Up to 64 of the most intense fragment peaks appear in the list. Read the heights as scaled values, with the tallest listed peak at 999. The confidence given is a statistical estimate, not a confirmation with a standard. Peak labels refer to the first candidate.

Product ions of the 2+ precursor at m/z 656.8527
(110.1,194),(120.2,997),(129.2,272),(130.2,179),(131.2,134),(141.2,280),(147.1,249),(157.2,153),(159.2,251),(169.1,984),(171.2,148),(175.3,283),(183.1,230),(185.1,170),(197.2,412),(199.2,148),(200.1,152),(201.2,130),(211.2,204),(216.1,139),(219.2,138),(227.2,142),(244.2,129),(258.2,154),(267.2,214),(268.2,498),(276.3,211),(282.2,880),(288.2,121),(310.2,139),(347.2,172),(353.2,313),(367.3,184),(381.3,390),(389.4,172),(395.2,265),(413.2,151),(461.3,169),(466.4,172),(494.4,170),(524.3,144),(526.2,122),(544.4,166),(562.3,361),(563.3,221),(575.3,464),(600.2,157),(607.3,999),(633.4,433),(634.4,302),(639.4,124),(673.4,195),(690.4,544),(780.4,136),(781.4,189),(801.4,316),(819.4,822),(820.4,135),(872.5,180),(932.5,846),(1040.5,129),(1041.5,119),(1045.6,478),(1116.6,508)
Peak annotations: 147.1 [y1 +K], 276.3 [y2 +E], 389.4 [y3 +L], 575.3 [y5 +GE], 690.4 [y6 +N(deam)], 819.4 [y7 +E], 932.5 [y8 +I], 1045.6 [y9 +L], 1116.6 [y10 +A], 607.3 [y11 2+ +P], 197.2 [b2 +VP], 268.2 [b3 +A], 381.3 [b4 +L], 494.4 [b5 +I], 129.2 [y1-H2O], 258.2 [y2-H2O], 169.1 [a2], 466.4 [a5], 820.4 [y7 isotope]
Peptide matches:
* VPALIEN(deam)GELEK (very strong)
Mods: deamidation on N7; Precursor error: -1.0 ppm; Share of listed intensity explained: 46%; Cleavages seen: 10 of 11; Stretches of unproven order: G8-E9

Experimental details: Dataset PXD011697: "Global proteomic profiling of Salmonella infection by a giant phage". The origin of the sample is Salmonella phage SPN3US. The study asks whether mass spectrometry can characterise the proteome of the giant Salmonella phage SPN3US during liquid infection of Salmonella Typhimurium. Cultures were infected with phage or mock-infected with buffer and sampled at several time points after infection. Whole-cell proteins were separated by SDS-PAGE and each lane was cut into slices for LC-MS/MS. Sample conditions: material: cells; medium: M9CA medium with glucose. Digestion of the proteins employed trypsin. What were the spectra measured on? Orbitrap Fusion Lumos. Fragment tolerance: 0.5 m/z.